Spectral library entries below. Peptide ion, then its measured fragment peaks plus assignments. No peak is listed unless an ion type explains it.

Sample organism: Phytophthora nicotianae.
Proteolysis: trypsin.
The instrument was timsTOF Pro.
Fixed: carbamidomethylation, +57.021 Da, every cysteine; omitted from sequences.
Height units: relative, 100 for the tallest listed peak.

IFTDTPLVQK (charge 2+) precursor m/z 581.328
233.16	4	a(2)
477.23	3	b(4)
572.33	4	precursor-H2O++
584.38	15	y(5)
685.43	12	y(6)
782.45	3	y(7)-H2O
800.45	27	y(7)
887.49	3	b(8)
901.50	100	y(8)
1048.57	26	y(9)
Match probability: 99%